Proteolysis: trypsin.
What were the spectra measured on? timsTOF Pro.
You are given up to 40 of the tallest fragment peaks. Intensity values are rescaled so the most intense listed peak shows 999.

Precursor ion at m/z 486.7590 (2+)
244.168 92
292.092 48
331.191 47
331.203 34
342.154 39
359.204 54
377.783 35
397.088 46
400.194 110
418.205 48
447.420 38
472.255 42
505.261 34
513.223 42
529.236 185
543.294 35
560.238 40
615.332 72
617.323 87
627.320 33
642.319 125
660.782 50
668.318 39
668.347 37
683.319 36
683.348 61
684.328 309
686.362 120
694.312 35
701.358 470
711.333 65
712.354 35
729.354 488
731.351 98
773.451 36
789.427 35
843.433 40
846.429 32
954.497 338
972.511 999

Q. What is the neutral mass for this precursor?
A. 971.503 Da, calculated as (m/z − 1.00728) × 2.

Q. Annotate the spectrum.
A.
* 244.168 = y2
* 331.203 = y3
* 400.194 = b3
* 529.236 = b4
* 642.319 = b5
* 729.354 = b6
* 711.333 = b6-H2O
* 701.358 = a6
* 972.511 = prec

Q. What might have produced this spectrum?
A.
1. RDQELSPK: near certain

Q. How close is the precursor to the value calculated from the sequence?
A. Compared with the calculated m/z (486.7591), the error amounts to -0.2 ppm.

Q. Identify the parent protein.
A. AcrR-family transcriptional regulator (CCNA_01235, A0A0H3C6V4), residues 183 to 190.